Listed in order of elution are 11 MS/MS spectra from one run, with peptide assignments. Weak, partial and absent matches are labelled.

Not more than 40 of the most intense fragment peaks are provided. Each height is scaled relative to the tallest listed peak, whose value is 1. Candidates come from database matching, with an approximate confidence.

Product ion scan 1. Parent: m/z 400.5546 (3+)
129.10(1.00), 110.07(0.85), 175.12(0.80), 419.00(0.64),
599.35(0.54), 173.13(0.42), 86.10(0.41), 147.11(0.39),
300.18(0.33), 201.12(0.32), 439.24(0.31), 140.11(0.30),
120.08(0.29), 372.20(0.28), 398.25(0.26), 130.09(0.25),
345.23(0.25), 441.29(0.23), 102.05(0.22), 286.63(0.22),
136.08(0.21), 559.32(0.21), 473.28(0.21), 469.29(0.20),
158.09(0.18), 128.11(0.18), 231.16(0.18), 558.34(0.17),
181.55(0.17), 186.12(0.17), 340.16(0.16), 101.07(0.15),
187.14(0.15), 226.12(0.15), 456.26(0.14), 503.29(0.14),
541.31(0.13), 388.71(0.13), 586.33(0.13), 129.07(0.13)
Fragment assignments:
175.12  y1
345.23  y3
473.28  y4
398.25  b3
469.29  b4
158.09  y1-NH3
456.26  y4-NH3
441.29  a4
101.07  imm(Q)
102.05  imm(E)
Suggested sequence: RGK(+56.03)AEEQAVR, probability 0.85

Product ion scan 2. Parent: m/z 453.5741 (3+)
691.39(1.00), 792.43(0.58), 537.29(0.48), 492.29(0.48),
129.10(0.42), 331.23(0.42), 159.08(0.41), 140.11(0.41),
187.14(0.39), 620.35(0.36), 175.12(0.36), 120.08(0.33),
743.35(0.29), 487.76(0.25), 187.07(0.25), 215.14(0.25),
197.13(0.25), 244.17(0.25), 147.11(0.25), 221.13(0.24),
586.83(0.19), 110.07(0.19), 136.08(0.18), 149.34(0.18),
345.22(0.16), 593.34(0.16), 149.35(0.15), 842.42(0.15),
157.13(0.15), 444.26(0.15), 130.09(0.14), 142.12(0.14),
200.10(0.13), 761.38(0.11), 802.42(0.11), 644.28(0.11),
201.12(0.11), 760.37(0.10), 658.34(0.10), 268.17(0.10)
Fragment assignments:
147.11  y1
331.23  y2
761.38  y6
487.76  y8(2+)
537.29  y9(2+)
586.83  y10(2+)
187.07  b2
129.10  y1-H2O
130.09  y1-NH3
159.08  a2
Suggested sequence: DAVVGRPSMDK(+56.03)K, probability 0.90

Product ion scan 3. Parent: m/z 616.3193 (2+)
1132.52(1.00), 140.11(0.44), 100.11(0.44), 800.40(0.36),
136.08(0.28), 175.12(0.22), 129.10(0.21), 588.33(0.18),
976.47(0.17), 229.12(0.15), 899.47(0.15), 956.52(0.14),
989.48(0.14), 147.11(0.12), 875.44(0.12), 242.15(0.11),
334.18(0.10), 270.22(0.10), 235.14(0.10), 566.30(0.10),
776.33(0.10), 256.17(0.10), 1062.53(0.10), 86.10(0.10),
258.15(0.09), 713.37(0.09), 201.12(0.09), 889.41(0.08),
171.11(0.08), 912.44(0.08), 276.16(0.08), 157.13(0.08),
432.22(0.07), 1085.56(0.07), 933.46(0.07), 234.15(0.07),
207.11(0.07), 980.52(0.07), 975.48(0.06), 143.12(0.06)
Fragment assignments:
175.12  y1
432.22  y4
875.44  y8
989.48  y9
242.15  b2
86.10  imm(L/I)
Suggested sequence: GK(+56.03)NC(+57.02)VAIAADR via the M+1 peak, probability 0.40

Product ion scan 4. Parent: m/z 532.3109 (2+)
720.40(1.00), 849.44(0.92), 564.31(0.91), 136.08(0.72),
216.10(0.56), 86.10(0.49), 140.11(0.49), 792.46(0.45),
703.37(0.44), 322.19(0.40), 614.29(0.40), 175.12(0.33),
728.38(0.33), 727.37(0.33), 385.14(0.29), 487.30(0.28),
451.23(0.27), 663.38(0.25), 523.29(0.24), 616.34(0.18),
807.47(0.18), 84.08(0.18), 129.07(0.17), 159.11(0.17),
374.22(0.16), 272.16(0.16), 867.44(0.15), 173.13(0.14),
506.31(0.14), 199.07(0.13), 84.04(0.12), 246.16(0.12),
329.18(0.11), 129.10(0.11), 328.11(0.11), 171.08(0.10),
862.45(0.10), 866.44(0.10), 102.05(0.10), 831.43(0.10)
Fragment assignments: none
Suggested sequence: no confident match

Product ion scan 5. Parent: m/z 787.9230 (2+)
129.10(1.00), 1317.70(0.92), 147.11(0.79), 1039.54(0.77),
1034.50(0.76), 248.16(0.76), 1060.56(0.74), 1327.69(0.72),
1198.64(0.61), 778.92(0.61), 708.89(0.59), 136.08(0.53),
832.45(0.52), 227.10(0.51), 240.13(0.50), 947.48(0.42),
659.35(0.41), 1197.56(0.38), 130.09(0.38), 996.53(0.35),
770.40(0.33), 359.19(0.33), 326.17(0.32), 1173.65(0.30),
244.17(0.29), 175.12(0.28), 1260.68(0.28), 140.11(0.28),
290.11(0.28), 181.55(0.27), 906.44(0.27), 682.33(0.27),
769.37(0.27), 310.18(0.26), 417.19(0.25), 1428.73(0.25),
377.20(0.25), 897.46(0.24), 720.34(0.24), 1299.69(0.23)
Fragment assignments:
147.11  y1
248.16  y2
377.20  y3
832.45  y6
947.48  y7
1060.56  y8
1173.65  y9
1260.68  y10
1317.70  y11
659.35  y11(2+)
708.89  y12(2+)
1198.64  b11
1327.69  b12
1428.73  b13
129.10  y1-H2O
130.09  y1-NH3
359.19  y3-H2O
1299.69  y11-H2O
240.13  b3-H2O
778.92  precursor-H2O(2+)
Suggested sequence: GTVGSILDRK(+56.03)DETK, probability 0.90

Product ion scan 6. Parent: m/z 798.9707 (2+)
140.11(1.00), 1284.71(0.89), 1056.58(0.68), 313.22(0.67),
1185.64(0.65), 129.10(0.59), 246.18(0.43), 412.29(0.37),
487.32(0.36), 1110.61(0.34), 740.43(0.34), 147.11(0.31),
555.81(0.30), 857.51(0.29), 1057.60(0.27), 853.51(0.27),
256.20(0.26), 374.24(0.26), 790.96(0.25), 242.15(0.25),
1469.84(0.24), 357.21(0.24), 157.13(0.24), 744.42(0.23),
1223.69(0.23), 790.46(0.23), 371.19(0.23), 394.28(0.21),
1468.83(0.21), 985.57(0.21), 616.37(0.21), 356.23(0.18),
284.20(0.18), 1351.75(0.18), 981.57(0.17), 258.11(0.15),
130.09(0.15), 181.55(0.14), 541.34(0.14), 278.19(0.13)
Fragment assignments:
147.11  y1
246.18  y2
374.24  y3
487.32  y4
616.37  y5
744.42  y6
857.51  y7
985.57  y8
1185.64  y10
1284.71  y11
1468.83  y12
313.22  b2
412.29  b3
541.34  b4
740.43  b6
853.51  b7
981.57  b8
1110.61  b9
555.81  b9(2+)
1223.69  b10
1351.75  b11
129.10  y1-H2O
130.09  y1-NH3
356.23  y3-H2O
357.21  y3-NH3
394.28  b3-H2O
790.46  precursor-NH3(2+)
242.15  int(QL)
256.20  int(K(+56.03)V-CO)
258.11  int(QE)
284.20  int(K(+56.03)V)
371.19  int(LQE)
790.96  precursor-NH3(2+)+i
1469.84  y12+i
Suggested sequence: KK(+56.03)VEAQLQELQVK, probability 0.75; K(+56.03)KVEAQLQELQVK, probability 0.10

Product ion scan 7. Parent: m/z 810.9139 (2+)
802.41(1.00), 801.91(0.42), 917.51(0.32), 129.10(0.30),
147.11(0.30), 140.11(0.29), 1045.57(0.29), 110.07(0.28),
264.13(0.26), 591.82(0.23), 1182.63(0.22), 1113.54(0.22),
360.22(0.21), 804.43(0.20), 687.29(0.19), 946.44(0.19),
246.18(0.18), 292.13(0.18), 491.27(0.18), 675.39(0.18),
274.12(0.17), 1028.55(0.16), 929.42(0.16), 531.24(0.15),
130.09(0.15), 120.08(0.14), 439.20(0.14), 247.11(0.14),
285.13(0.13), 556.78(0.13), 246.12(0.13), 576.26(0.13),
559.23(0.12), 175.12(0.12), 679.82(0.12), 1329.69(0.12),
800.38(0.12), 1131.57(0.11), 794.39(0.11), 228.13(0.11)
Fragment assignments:
147.11  y1
246.18  y2
360.22  y3
491.27  y4
675.39  y5
804.43  y6
917.51  y7
1045.57  y8
1182.63  y9
591.82  y9(2+)
1329.69  y10
292.13  b2
439.20  b3
576.26  b4
946.44  b7
129.10  y1-H2O
130.09  y1-NH3
1028.55  y8-NH3
274.12  b2-H2O
559.23  b4-NH3
687.29  b5-NH3
800.38  b6-NH3
929.42  b7-NH3
1113.54  b8-NH3
556.78  b8-H2O(2+)
264.13  a2
801.91  precursor-H2O(2+)
802.41  precursor-NH3(2+)
285.13  int(FH)
110.07  imm(H)
120.08  imm(F)
Suggested sequence: QYFHQLEK(+56.03)MNVK, probability 0.90

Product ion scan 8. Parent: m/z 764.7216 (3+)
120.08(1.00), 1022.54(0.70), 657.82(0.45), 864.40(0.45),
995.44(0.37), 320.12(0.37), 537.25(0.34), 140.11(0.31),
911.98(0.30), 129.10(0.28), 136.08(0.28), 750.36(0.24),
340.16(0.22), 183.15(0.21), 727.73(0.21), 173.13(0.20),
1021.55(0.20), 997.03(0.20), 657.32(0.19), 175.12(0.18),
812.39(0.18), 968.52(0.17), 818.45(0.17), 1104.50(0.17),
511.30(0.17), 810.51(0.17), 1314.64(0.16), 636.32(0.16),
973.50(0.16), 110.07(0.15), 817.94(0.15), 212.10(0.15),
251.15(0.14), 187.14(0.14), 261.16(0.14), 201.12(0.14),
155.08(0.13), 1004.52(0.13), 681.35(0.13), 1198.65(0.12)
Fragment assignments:
175.12  y1
537.25  y4
636.32  y5
750.36  y6
864.40  y7
995.44  y8
810.51  b7
1198.65  b10
511.30  b9-NH3(2+)
Suggested sequence: LKDGK(+56.03)LVVEC(+57.02)VMNNVTC(+57.02)TR, probability 0.25; LK(+56.03)DGKLVVEC(+57.02)VMNNVTC(+57.02)TR, probability 0.15

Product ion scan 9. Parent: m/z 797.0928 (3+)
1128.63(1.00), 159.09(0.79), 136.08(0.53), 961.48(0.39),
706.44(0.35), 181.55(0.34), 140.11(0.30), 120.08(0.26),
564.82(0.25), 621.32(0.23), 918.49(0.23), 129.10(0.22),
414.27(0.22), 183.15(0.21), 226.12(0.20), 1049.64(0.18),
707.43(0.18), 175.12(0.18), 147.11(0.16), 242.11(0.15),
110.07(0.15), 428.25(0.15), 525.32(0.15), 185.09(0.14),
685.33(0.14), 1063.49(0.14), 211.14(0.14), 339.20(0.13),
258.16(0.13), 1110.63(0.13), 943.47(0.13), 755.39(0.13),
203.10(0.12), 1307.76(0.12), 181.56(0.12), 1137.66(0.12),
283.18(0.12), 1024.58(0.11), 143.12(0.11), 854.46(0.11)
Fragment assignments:
147.11  y1
918.49  y8
1128.63  y10
564.82  y10(2+)
428.25  b4
685.33  b6
961.48  b8
129.10  y1-H2O
339.20  b3-H2O
943.47  b8-H2O
183.15  int(LP-CO)
211.14  int(LP)
136.08  imm(Y)
159.09  imm(W)
Suggested sequence: TK(+56.03)AAPC(+57.02)IYWLPLTDSQIVQK via the M+1 peak, probability 0.40

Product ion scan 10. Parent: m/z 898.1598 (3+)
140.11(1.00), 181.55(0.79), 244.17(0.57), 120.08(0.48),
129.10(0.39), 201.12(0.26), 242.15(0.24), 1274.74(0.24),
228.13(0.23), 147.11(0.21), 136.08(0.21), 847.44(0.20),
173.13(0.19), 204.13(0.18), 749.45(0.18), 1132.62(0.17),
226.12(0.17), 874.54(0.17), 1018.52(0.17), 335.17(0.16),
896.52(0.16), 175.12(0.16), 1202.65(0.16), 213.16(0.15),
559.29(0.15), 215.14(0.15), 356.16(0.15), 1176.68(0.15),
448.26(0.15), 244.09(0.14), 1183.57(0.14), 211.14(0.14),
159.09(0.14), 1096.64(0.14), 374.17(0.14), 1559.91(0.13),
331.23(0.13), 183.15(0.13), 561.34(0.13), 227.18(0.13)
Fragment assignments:
147.11  y1
331.23  y2
749.45  y6
896.52  y7
1096.64  y9
847.44  y14(2+)
201.12  b2
129.10  y1-H2O
173.13  a2
120.08  imm(F)
Suggested sequence: VTNVGSLLLTPQENESLFTFLGK(+56.03)K via the M+1 peak, probability 0.20; VTNVGSLLLTPQENESLFTFLGKK(+56.03) via the M+1 peak, probability 0.15

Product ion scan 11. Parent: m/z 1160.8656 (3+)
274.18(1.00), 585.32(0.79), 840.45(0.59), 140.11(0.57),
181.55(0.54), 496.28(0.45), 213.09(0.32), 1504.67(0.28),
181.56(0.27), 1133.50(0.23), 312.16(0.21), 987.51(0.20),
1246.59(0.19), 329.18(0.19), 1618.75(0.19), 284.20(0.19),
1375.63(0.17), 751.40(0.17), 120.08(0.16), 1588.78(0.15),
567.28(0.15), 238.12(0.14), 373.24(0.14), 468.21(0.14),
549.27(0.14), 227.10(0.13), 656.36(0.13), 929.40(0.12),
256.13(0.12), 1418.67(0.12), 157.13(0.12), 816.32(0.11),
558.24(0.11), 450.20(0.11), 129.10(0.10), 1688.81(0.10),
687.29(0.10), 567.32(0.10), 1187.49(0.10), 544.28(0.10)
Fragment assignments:
274.18  y2
373.24  y3
585.32  y5
656.36  y6
840.45  y8
987.51  y9
544.28  b5
1133.50  b10
1246.59  b11
1375.63  b12
1504.67  b13
567.32  y5-H2O
213.09  int(PD)
227.10  int(PE)
238.12  int(PSA-H2O)
256.13  int(PSA)
284.20  int(VK(+56.03))
312.16  int(PDV)
468.21  int(PSAPD)
496.28  int(PDVK(+56.03))
558.24  int(PETTE)
567.28  int(PSAPDV)
687.29  int(PETTEE)
120.08  imm(F)
Suggested sequence: IGFPETTEEELEEIASENSDC(+57.02)IFPSAPDVK(+56.03)A, probability 0.40

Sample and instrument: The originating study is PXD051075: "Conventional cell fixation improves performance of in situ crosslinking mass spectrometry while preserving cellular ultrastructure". The study covers Escherichia coli and Homo sapiens. The sample: strain: A549; material: cells; treatment: no fixation; dose: 1 mM labeling reagent; time: 30 min labeling; medium: Ham's F-12K with 10% FBS. The protease here was trypsin. Measured on Orbitrap Eclipse (HCD).